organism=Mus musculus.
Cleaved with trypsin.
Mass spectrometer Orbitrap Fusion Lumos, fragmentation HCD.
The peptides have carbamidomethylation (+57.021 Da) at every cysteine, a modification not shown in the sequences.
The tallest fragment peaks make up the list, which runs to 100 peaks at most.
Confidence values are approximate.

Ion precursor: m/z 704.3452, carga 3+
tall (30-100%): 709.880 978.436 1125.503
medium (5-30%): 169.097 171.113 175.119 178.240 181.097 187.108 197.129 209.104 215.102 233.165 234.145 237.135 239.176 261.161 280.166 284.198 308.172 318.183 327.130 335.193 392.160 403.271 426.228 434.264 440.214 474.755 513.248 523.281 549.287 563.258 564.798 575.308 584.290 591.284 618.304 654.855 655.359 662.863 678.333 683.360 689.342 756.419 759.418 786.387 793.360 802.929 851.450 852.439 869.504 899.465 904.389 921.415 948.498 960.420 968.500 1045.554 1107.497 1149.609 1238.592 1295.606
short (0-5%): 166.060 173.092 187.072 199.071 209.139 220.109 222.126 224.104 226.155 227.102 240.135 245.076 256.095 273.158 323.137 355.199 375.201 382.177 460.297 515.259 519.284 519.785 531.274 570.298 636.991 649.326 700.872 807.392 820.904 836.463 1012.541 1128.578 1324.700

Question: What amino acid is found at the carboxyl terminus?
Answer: That is arginine (R).

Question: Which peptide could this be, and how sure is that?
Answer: VHAYFAPVT(ph)PPPAVAGSGHR
Posterior probability: 99%
Competing matches: none found

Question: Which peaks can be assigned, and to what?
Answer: 175.119 (y1) | 513.248 (y5) | 584.290 (y6) | 683.360 (y7) | 851.450 (y9) | 426.228 (y9++) | 948.498 (y10) | 474.755 (y10++) | 1045.554 (y11) | 523.281 (y11++) | 820.904 (y16++) | 237.135 (b2) | 308.172 (b3) | 618.304 (b5) | 689.342 (b6) | 786.387 (b7) | 220.109 (y4-NH3++) | 564.798 (y12-H3PO4++) | 662.863 (y14-H3PO4++) | 968.500 (b9-H3PO4) | 209.139 (a2) | 382.177 (internal AYF)
Probable co-eluting peptide: IGIFGQDEDVTSK (2+, m/z 704.85): 171.113 (b2) | 234.145 (y2) | 284.198 (b3) | 335.193 (y3) | 434.264 (y4) | 549.287 (y5) | 678.333 (y6) | 793.360 (y7) | 921.415 (y8) | 978.436 (y9) | 1125.503 (y10) | 1238.592 (y11) | 1295.606 (y12)